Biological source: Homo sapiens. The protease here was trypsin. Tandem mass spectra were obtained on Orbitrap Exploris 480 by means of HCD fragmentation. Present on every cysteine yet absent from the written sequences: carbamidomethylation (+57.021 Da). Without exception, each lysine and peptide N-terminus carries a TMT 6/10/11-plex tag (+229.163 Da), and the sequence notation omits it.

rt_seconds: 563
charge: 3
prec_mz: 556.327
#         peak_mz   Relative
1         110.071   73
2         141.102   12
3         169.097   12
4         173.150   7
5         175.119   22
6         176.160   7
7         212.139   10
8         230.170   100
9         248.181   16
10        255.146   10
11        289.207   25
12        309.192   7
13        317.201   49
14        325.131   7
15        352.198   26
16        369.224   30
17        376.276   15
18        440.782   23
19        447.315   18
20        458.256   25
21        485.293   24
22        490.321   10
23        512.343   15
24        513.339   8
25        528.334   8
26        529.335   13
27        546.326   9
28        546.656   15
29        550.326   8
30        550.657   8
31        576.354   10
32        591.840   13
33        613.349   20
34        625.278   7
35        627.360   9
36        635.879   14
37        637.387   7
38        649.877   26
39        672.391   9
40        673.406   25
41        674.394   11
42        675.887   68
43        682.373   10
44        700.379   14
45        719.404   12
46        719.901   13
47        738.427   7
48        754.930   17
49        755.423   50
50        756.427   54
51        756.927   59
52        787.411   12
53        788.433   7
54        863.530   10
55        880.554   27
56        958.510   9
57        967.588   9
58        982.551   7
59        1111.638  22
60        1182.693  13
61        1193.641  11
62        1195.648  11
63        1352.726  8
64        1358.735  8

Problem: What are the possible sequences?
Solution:
1. SPAAGSSPGKPPR 99%

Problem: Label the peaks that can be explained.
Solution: 230.170 = tag ion | 675.887 = y12++ | 317.201 = b1+ | 369.224 = y3+ | 880.554 = y6+ | 352.198 = y3-NH3+ | 649.877 = b10++ | 289.207 = a1+ | 485.293 = b3+ | 440.782 = y6++ | 1111.638 = y9+ | 175.119 = y1+ | 613.349 = b5+ | 700.379 = b6+ | 591.840 = y10++ | 787.411 = b7+ | 682.373 = b6-H2O+ | 255.146 = y2-NH3+ | 863.530 = y6-NH3+ | 627.360 = y11++ | 967.588 = y7+ | 672.391 = a6+ | 550.657 = prec-H2O+++ iso1 | 550.326 = prec-H2O+++

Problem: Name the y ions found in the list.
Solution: y1, y3, y6, y7, y9, y10, y11 and y12.